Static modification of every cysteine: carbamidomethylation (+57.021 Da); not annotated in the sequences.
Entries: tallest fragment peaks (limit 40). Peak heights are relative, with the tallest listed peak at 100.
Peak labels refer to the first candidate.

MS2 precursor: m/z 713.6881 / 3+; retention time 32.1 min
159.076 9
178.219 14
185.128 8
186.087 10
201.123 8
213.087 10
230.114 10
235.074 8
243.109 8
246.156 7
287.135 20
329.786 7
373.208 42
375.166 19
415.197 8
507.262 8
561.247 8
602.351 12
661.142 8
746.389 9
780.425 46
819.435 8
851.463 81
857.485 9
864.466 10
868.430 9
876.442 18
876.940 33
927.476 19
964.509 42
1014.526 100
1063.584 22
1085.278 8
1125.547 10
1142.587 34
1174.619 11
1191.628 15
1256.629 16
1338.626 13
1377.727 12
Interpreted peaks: y3 +PEK at 373.21, y5 +TK at 602.35, y8 +TNF at 964.51, y9 +V at 1063.58, y10 +Q at 1191.63, y11 +W at 1377.73, y12 2+ +N at 746.39, y14 2+ +PY at 876.44, b2 +TG at 159.08, b3 +Q at 287.14, y10-NH3 at 1174.62, int(PYN) at 375.17, int(PYNW) at 561.25, y14 2+ isotope at 876.94
First choice: TGQTPYNWQVTNFTKPEK - 99%
Precursor mass error: -0.4 ppm; Matched intensity: 36%; Cleavages seen: 10 of 17; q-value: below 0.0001; Source protein: Candidate alpha-glycosidase Glycoside hydrolase family 13 (Fjoh_1408, A5FK34); Protein positions: 367-384; Residues whose order the peaks leave open: T1-G2, P5-Y6, T11-F13, T14-K15, P16-K18

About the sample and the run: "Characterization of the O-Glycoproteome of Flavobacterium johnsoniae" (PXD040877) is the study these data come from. The sample was prepared from Flavobacterium johnsoniae UW101. Sample conditions: strain: UW101; extract: SDS-PAGE gel bands, trypsin digest. Proteolysis was carried out with trypsin. Instrument | Orbitrap Fusion Lumos.